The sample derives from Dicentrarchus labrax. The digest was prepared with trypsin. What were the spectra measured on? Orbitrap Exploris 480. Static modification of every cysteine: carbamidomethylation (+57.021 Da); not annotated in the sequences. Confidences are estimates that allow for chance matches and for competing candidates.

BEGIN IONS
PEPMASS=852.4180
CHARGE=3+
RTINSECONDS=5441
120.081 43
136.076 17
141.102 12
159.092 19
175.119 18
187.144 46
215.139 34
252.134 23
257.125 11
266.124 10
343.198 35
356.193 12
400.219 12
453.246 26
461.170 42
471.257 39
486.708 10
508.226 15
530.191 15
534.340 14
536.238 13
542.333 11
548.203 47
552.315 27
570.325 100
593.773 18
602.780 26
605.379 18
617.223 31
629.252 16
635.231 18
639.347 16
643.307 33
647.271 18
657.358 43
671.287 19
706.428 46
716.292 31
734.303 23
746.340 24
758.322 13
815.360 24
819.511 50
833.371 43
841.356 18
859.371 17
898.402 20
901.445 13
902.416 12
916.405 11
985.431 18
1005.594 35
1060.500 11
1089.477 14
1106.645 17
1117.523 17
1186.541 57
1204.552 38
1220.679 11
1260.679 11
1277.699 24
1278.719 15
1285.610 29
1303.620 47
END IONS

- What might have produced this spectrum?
  HQNGAYSTFGSGAGNTWLTAFVLR [99%]

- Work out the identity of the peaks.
  120.081: imm F
136.076: imm Y
159.092: imm W
175.119: y1
266.124: b2
508.226: b5
534.340: y4
605.379: y5
639.347: y11++
671.287: b6
706.428: y6
758.322: b7
819.511: y7
841.356: b8-H2O
859.371: b8
916.405: b18-H2O++
1005.594: y8
1106.645: y9
1220.679: y10
1260.679: y11-NH3
1277.699: y11

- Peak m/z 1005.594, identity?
  Peak at m/z 1005.594, assigned y8: the last 8 residues (WLTAFVLR), charge 1+.

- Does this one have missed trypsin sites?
  No, none.

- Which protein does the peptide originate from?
  Alpha-2-macroglobulin (LOC127362163, A0A8P4KEH9), residues 1038 to 1061 (not unique: other genes encoding it, 11).

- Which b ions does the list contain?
  b2, b5, b6, b7 and b8.